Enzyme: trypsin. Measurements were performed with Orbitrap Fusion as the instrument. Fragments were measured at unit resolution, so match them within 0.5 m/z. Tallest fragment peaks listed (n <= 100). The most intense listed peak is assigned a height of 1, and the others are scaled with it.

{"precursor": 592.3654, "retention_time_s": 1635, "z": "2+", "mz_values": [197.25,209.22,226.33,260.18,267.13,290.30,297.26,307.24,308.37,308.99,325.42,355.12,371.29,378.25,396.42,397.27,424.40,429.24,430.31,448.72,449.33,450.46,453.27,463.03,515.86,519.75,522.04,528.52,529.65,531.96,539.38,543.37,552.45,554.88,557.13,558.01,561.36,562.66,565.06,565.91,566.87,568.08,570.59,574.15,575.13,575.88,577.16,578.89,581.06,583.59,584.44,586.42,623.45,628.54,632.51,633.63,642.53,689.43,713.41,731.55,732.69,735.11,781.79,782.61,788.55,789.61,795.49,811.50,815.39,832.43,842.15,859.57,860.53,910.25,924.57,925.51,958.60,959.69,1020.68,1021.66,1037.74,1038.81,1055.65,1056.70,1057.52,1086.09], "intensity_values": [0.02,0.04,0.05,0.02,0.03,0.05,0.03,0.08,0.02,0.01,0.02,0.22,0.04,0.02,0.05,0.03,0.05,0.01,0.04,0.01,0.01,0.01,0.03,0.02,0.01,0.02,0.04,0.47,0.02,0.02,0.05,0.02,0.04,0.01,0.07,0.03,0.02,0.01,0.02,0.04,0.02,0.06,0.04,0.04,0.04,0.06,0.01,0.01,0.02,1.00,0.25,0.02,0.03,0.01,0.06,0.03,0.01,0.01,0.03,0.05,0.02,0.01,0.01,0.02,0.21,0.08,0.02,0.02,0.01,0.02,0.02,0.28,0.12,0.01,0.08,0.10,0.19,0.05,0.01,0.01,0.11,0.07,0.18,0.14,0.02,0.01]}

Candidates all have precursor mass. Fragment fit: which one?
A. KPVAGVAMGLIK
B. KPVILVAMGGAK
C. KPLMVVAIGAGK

The answer is A.

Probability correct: 99%
Peak annotations: {"b2-NH3": 209.22, "b2": 226.33, "y2": 260.18, "a3": 297.26, "b3-H2O": 307.24, "b4": 396.42, "b5": 453.27, "y11 2+": 528.52, "b6": 552.45, "y5": 561.36, "precursor-H2O 2+": 583.59, "b7": 623.45, "y6": 632.51, "y6 M+1": 633.63, "y7": 731.55, "y7 M+1": 732.69, "y8": 788.55, "y8 M+1": 789.61, "b9": 811.50, "y9": 859.57, "y9 M+1": 860.53, "b10": 924.57, "y10": 958.60, "y10 M+1": 959.69, "b11": 1037.74, "y11": 1055.65, "y11 M+1": 1056.70}